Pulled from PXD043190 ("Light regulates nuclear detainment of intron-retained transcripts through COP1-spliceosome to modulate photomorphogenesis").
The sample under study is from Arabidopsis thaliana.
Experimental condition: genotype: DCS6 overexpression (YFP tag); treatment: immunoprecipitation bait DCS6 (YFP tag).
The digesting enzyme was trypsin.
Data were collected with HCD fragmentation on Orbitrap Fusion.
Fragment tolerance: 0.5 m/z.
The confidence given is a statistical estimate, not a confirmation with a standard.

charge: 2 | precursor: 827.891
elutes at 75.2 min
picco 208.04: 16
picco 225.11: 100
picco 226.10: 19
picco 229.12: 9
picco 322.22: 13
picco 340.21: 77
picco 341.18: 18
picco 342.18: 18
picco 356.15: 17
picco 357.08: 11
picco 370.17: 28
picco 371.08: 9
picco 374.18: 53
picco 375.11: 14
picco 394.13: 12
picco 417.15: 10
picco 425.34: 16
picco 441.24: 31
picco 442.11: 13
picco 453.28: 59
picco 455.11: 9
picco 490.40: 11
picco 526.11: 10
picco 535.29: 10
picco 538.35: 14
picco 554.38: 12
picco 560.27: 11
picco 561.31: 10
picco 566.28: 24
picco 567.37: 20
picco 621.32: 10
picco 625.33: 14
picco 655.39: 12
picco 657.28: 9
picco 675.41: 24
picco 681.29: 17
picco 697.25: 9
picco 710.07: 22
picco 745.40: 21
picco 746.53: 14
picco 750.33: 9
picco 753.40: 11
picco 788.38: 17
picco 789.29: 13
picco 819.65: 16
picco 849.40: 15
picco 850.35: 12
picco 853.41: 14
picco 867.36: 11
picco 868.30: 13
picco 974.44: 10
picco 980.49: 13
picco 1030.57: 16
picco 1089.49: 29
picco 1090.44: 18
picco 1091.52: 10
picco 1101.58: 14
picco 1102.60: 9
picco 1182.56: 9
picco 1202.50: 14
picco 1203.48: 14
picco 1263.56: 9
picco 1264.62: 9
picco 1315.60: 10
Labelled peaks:
y3	374.18
y5	560.27
y6	675.41
y7	788.38
y9	974.44
y10	1089.49
y11	1202.50
y12	1315.60
b2	225.11
b3	340.21
b4	453.28
b5	566.28
b6	681.29
b8	867.36
b9	980.49
b11	1182.56
b13++	710.07
y3-H2O	356.15
y6-H2O	657.28
b3-H2O	322.22
b7-H2O	750.33
b8-H2O	849.40
b12-H2O	1263.56
a5	538.35
y3 isotope	375.11
y10 isotope	1090.44
Assignment: SHDLIDSVIDSVHSM (near certain, 99%)
Calculated mass: 1653.7668 Da
Share of listed intensity explained: 54%
Bonds covered: 11 of 14
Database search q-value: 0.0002
Neutral mass: 1653.767 Da
Order not fixed by the main ion series: S1-H2, S7-V8, S14-M15